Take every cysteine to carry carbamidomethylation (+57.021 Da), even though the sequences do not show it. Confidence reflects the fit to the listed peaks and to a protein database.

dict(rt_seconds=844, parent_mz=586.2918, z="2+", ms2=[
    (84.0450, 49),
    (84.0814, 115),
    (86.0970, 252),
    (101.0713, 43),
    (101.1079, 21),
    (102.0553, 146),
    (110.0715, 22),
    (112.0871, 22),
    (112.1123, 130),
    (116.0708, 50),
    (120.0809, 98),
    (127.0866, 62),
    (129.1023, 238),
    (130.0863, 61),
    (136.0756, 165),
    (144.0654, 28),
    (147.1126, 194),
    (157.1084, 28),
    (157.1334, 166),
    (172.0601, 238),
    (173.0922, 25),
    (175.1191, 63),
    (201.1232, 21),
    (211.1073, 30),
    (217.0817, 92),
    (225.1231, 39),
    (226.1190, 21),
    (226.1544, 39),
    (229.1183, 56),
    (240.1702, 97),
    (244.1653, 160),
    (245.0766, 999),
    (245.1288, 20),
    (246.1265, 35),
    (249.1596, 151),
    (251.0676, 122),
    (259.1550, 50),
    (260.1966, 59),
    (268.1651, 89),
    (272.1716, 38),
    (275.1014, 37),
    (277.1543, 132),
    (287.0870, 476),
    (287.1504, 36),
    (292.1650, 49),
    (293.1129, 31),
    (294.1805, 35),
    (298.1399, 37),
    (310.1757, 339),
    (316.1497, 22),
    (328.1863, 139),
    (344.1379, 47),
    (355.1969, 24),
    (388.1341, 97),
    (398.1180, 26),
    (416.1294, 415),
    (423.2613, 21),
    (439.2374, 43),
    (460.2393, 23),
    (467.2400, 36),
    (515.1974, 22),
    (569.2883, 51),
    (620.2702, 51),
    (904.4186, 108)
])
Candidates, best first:
1) [Delta:H(2)C(2)]-IQGNICSEPK	moderate, 75%
Interpreted peaks: [(84.0450, "Imm-E-H2O"), (84.0814, "Imm-K-NH3"), (86.0970, "Imm-L/I"), (101.0713, "Imm-Q"), (101.1079, "Imm-K"), (102.0553, "Imm-E"), (112.1123, "a1"), (129.1023, "y1-H2O"), (130.0863, "y1-NH3"), (147.1126, "y1"), (226.1544, "y2-H2O"), (240.1702, "a2"), (244.1653, "y2"), (268.1651, "b2"), (355.1969, "y3-H2O"), (460.2393, "y4"), (620.2702, "y5"), (904.4186, "y8")]

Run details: Experimental condition: organism: Heteractis magnifica; material: tentacle tissue. Peptides were generated by digestion with trypsin. Fragmentation was carried out by HCD, with Q Exactive as the instrument.